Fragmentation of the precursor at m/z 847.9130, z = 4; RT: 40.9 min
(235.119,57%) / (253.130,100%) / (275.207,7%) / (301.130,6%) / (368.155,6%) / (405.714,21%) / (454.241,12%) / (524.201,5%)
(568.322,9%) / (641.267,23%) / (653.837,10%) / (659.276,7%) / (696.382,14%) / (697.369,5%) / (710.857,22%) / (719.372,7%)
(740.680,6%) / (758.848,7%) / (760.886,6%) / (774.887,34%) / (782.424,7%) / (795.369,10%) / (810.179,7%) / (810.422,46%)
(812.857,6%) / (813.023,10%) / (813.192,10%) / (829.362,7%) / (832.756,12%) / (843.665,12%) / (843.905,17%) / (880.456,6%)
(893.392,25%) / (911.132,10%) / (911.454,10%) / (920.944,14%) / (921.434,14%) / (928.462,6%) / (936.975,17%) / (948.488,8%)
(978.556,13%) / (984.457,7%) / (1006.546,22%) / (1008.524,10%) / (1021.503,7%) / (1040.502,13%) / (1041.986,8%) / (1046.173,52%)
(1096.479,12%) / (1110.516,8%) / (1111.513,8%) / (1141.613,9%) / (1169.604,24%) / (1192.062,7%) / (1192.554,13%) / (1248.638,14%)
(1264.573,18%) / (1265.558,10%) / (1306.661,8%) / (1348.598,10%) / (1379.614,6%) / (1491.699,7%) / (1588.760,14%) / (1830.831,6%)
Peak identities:
253.13 y2 +PH
368.16 y3 +D
659.28 y5 +YQ
893.39 y7 +PH
1348.60 y11
758.85 y13^2+ +PA
920.94 y16^2+ +PLN
1041.99 y18^2+ +NQ
1110.52 y19^2+ +H
740.68 y19^3+
1192.06 y20^2+ +Y
568.32 b6
696.38 b7 +Q
810.42 b8 +N
405.71 b8^2+
454.24 b9^2+ +P
1006.55 b10 +V
1169.60 b11 +Y
1306.66 b12 +H
653.84 b12^2+
710.86 b13^2+ +N
774.89 b14^2+ +Q
936.98 b17^2+ +PLN
1248.64 b23^2+
832.76 b23^3+
1046.17 b28^3+
235.12 y2-18
641.27 y5-18
928.46 b17-17^2+
782.42 a8
1141.61 a11
843.67 prec-17^4+
301.13 internal YH
1192.55 y20^2+ iso1
Best match: RPAGSVQNPVYHNQPLNPAPSRDPHYQDPH
Probability: 99%
Not ruled out: nothing close
Modifications: none
Explained intensity: 70%
From protein: Epidermal growth factor receptor (EGFR, P00533)
Position in protein: 1100-1129
Taxon: Homo sapiens
Precursor neutral mass: 3387.623 Da

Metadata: The sample originates from Homo sapiens. Recorded for this sample: material: cells; genotype: wild type EGFR; treatment: EGF; extract: EGFR immunoprecipitate; method: AP-MS, Q Exactive. For these spectra the fragmentation method was HCD.